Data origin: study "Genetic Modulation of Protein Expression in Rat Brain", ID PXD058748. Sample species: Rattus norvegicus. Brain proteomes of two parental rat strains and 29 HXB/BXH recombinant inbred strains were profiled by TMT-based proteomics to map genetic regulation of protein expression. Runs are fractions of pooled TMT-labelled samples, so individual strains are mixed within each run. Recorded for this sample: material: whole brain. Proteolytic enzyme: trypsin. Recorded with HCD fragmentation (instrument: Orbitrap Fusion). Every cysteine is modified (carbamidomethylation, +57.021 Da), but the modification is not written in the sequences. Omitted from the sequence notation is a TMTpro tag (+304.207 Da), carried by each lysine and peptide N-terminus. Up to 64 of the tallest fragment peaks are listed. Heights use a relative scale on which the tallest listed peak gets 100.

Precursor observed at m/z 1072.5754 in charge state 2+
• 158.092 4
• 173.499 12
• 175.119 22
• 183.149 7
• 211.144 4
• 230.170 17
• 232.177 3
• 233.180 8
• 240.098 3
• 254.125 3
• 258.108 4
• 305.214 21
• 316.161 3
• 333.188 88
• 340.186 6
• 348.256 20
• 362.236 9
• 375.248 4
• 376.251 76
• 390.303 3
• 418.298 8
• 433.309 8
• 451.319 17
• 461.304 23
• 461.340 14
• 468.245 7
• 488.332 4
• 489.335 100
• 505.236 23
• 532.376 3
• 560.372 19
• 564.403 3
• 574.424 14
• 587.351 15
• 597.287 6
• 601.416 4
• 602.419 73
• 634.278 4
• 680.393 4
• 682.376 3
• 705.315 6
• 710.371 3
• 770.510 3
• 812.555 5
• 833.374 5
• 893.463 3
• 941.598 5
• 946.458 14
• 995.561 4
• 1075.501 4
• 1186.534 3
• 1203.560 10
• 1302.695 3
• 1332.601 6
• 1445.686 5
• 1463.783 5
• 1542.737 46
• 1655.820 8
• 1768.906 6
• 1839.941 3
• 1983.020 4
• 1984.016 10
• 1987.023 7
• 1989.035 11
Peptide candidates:
- ALLPLEQELQAEGDGTR - 0.99
Modified residues: only the fixed ones; Chemical formula: C86[13C]7H155N23[15N]2O32; Monoisotopic mass: 2143.1446 Da; Intensity explained: 74%; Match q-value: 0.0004; Source protein: Peroxisome biogenesis factor 10 (Pex10, D3ZC81); Precursor neutral mass: 2143.136 Da
Peak assignments: 175.12: y1, 333.19: y3, 505.24: y5, 634.28: y6, 705.32: y7, 833.37: y8, 946.46: y9, 1075.50: y10, 1203.56: y11, 1332.60: y12, 1445.69: y13, 1542.74: y14, 1655.82: y15, 1768.91: y16, 376.25: b1, 489.34: b2, 602.42: b3, 812.56: b5, 941.60: b6, 158.09: y1-NH3, 316.16: y3-NH3, 1186.53: y11-NH3, 348.26: a1, 461.34: a2, 574.42: a3, 183.15: int(LP-CO), 211.14: int(LP), 240.10: int(EQ-H2O), 258.11: int(EQ), 340.19: int(PLE), 468.25: int(PLEQ), 597.29: int(PLEQE), 710.37: int(PLEQEL), 305.21: intact tag